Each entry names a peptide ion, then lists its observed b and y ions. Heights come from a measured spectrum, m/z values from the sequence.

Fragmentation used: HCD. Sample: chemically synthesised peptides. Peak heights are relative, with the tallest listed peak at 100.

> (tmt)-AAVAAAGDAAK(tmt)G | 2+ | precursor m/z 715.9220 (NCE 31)
301.207	53	b1
372.244	69	b2
433.297	26	y2
471.313	98	b3
504.334	19	y3
542.350	68	b4
575.371	100	y4
613.387	50	b5
678.406	90	b11²⁺
684.424	48	b6
690.398	13	y5
741.446	10	b7
747.420	59	y6
818.457	45	y7
856.473	64	b8
889.494	43	y8
927.510	13	b9
960.531	64	y9
998.547	7	b10
1059.600	25	y10
1130.637	23	y11

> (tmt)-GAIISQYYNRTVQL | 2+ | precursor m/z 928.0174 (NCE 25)
260.160	13	y2
287.192	10	b1
358.229	27	b2
359.229	4	y3
471.313	58	b3
584.397	58	b4
616.378	6	y5
671.429	13	b5
698.383	22	b10²⁺
730.421	8	y6
748.907	17	b11²⁺
749.407	7	y12²⁺
798.441	53	b12²⁺
799.488	21	b6
862.470	100	b13²⁺
962.551	18	b7
1056.547	11	y8
1125.614	9	b8
1184.606	10	y9
1239.657	4	b9
1271.638	35	y10
1384.722	25	y11
1497.806	10	y12
1568.843	6	y13
1595.874	6	b12

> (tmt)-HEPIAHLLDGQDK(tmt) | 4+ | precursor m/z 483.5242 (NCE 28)
184.118	4	b1²⁺
246.155	8	y2²⁺
248.639	15	b2²⁺
297.166	14	b3²⁺
305.506	5	b6³⁺
310.184	2	y3²⁺
343.201	9	b7³⁺
353.708	4	b4²⁺
367.229	27	b1
376.276	71	y1
380.896	5	b8³⁺
389.226	4	b5²⁺
409.229	1	y9³⁺
419.238	23	b9³⁺
438.245	10	b10³⁺
457.756	89	b6²⁺
480.931	6	b11³⁺
491.303	100	y2
496.272	26	b2
514.298	51	b7²⁺
519.274	2	b12³⁺
570.840	14	b8²⁺
577.822	1	y8²⁺
593.324	1	b3
613.341	2	y9²⁺
619.361	3	y3
628.353	28	b9²⁺
656.864	29	b10²⁺
676.383	4	y4
706.409	4	b4
718.409	4	y11²⁺
720.893	5	b11²⁺
777.446	13	b5
791.410	5	y5
914.505	3	b6